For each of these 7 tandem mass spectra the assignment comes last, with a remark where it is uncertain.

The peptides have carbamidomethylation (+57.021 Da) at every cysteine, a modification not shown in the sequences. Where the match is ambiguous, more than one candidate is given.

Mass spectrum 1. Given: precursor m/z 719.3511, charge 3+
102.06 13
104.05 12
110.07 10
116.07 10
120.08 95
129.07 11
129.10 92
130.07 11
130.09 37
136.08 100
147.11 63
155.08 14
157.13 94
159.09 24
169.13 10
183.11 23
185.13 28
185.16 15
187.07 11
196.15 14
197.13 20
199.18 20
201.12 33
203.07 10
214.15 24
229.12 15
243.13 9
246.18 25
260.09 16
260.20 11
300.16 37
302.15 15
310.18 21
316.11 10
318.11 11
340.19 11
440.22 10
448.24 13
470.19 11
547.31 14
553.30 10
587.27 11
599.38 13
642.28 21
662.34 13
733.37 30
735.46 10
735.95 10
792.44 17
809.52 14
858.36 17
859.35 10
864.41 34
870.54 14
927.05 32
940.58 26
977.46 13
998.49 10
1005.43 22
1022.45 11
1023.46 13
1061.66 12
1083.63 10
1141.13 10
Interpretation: Q[Deamidated]ISDSKGDLAYLMADVSDVK
Certainty: 80%
Alternative assignments: QISDSKGDLAYLMADVSDVK as its M+1 isotope (prob. 10%)
The extra dalton could be deamidation or an isotope peak.
Matched peaks, taking the likeliest candidate: 102.06 = a1; 104.05 = M immonium; 129.10 = y1-H2O; 130.09 = y1-NH3; 136.08 = Y immonium; 147.11 = y1; 243.13 = b2; 246.18 = y2; 300.16 = internal-DLA; 318.11 = internal-MAD; 448.24 = y4; 547.31 = y5; 662.34 = y6; 733.37 = y7; 864.41 = y8; 998.49 = b10-H2O

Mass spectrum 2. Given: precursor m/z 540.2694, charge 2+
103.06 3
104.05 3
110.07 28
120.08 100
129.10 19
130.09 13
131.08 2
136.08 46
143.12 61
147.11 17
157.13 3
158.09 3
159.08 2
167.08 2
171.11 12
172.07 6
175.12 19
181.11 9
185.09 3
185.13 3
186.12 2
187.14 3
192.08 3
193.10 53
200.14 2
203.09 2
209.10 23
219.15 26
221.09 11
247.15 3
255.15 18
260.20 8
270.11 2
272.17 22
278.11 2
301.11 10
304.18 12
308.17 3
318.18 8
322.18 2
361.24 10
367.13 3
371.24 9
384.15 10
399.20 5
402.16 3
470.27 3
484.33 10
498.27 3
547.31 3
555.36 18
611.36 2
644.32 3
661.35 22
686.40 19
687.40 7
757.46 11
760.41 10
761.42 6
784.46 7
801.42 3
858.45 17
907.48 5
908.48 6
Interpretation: GYGDMAIVPR as its M+1 isotope
Certainty: 99%
PTMs: none
Calculated mass: 1077.5277 Da
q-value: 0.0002
Matched peaks: 104.05 = M immonium; 136.08 = Y immonium; 158.09 = y1-NH3; 175.12 = y1; 193.10 = a2; 221.09 = b2; 255.15 = y2-NH3; 272.17 = y2; 278.11 = b3; 371.24 = y3; 484.33 = y4; 555.36 = y5; 686.40 = y6; 801.42 = y7; 858.45 = y8

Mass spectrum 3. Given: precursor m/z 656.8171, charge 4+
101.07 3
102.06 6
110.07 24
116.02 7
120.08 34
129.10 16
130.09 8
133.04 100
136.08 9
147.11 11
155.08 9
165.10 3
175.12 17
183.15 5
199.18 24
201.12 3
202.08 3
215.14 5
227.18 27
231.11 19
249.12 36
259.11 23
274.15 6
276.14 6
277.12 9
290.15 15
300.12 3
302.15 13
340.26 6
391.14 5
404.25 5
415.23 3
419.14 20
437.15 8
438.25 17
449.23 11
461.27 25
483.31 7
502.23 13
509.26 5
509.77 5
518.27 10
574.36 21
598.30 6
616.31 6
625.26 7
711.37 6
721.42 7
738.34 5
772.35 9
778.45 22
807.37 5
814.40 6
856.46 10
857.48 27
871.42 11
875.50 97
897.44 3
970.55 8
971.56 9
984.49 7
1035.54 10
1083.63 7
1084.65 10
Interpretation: STHPSDLSTAGEAFTHLVAAQPDDR as its M+1 isotope
Certainty: 90%
PTMs: none
Calculated mass: 2622.2310 Da
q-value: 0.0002
Matched peaks: 101.07 = Q immonium; 102.06 = E immonium; 110.07 = H immonium; 120.08 = F immonium; 175.12 = y1; 290.15 = y2; 502.23 = y4; 625.26 = b6; 738.34 = b7; 772.35 = y7; 807.37 = b8-H2O; 871.42 = y8; 984.49 = y9

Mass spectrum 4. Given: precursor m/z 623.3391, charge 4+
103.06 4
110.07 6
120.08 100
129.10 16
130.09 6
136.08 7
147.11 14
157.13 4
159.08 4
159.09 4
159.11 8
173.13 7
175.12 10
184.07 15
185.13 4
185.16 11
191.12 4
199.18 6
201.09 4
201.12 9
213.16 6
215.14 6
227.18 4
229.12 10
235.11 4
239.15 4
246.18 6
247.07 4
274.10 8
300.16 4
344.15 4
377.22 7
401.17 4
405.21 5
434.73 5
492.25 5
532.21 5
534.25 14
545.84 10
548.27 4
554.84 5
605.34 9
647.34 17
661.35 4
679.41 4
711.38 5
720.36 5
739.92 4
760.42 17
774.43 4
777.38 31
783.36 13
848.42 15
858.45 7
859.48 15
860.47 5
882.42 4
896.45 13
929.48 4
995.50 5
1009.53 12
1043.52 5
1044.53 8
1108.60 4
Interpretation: QKKPTLLVEALTGDFAGDLDMVK as its M+1 isotope
Certainty: 90%
PTMs: none
Calculated mass: 2488.3247 Da
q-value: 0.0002
Matched peaks: 120.08 = b2-H2O^2; 129.10 = y1-H2O; 130.09 = y1-NH3; 147.11 = y1; 157.13 = internal-AL-CO; 159.08 = internal-TG; 185.13 = internal-AL; 185.16 = internal-LV-CO; 199.18 = internal-LL-CO; 201.09 = internal-EA; 201.12 = internal-VE-CO; 213.16 = internal-LV; 215.14 = internal-TL; 227.18 = internal-LL; 229.12 = internal-VE; 239.15 = b2-H2O; 246.18 = y2; 247.07 = internal-DM; 300.16 = internal-VEA; 344.15 = internal-DLD; 377.22 = y3; 401.17 = internal-GDLD; 492.25 = y4; 545.84 = b10-H2O^2; 554.84 = b10^2; 605.34 = y5; 679.41 = b6-NH3; 720.36 = y6; 777.38 = y7; 848.42 = y8; 995.50 = y9; 1044.53 = y20-NH3^2

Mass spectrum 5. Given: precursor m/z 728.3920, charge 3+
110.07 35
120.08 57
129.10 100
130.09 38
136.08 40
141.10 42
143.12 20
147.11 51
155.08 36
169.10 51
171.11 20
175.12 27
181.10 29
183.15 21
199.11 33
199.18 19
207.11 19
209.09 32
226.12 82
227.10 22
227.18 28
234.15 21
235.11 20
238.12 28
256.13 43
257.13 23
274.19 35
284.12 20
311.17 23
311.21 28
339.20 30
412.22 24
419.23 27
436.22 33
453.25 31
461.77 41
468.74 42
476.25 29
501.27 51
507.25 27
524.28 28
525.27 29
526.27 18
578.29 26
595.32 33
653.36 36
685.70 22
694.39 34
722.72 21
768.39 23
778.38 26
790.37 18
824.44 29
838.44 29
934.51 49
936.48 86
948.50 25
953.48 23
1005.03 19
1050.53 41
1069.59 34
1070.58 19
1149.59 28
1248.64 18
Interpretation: EPLPGALNAAVVNPADKYQSK as its M+1 isotope
Certainty: 98%
PTMs: none
Calculated mass: 2181.1430 Da
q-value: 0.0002
Matched peaks: 129.10 = y1-H2O; 130.09 = y1-NH3; 136.08 = Y immonium; 147.11 = y1; 199.11 = a2; 209.09 = b2-H2O; 226.12 = internal-PGA; 227.10 = b2; 234.15 = y2; 257.13 = internal-NAA; 284.12 = internal-PAD; 311.17 = internal-VNP; 339.20 = internal-LPGA; 412.22 = internal-PADK; 419.23 = b4-H2O; 453.25 = internal-PGALN; 468.74 = y8^2; 476.25 = b5-H2O; 507.25 = y4-H2O; 524.28 = internal-PGALNA; 525.27 = y4; 653.36 = y5; 768.39 = y6; 934.51 = b10; 936.48 = y8; 1050.53 = y9; 1149.59 = y10

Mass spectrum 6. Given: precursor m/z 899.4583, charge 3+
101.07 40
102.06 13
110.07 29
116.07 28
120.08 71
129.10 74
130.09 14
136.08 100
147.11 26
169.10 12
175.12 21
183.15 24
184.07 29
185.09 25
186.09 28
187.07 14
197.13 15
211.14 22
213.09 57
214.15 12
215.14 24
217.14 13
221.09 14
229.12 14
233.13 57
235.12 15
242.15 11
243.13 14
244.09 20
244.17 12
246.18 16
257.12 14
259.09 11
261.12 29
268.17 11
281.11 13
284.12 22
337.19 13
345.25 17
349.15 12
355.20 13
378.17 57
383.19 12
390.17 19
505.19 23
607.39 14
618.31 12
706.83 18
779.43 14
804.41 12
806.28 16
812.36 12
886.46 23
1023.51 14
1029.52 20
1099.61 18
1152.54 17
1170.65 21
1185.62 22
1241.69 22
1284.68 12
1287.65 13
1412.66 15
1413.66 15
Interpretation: KPADVFLDE[Methyl]VGVPYEDEGDYVVVK
Certainty: 35%
Matched peaks: 102.06 = E immonium; 120.08 = F immonium; 129.10 = y1-H2O; 130.09 = y1-NH3; 136.08 = Y immonium; 147.11 = y1; 246.18 = y2; 284.12 = internal-PAD; 345.25 = y3; 378.17 = internal-DYV; 383.19 = internal-PADV; 390.17 = internal-PYE; 505.19 = internal-PYED; 607.39 = y5; 706.83 = y12^2; 779.43 = y7; 886.46 = b8; 1023.51 = y9; 1029.52 = b9; 1152.54 = y10; 1185.62 = b11; 1284.68 = b12; 1412.66 = y12; 1413.66 = y12 iso1

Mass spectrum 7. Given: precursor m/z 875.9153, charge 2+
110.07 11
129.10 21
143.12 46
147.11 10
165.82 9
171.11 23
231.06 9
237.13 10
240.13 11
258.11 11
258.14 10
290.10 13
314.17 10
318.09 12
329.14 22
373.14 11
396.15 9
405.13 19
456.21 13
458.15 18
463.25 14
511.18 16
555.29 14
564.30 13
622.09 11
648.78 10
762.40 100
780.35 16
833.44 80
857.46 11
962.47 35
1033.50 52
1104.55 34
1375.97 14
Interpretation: AVSSDDAAAEAPTTSSAAK as its M+1 isotope
Certainty: 99%
PTMs: none
Calculated mass: 1748.8065 Da
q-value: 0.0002
Matched peaks: 129.10 = y1-H2O; 143.12 = a2; 147.11 = y1; 171.11 = b2; 231.06 = internal-DD; 240.13 = b3-H2O; 258.11 = internal-DAA; 258.14 = b3; 290.10 = internal-SSD; 329.14 = internal-DAAA; 373.14 = internal-DDAA; 405.13 = internal-SSDD; 463.25 = y5; 564.30 = y6; 762.40 = y8; 833.44 = y9; 962.47 = y10; 1104.55 = y12

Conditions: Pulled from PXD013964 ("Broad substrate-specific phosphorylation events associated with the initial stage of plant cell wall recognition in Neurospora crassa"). Source organism: Neurospora crassa. Sample conditions: strain: FGSC 2489; genotype: wild type; medium: Vogel's salts, pre-grown on 2% sucrose; treatment: D-galacturonic acid + L-rhamnose; dose: 1 mM each; time: 2 minute. The proteins were cleaved with trypsin. Instrument used: Q Exactive.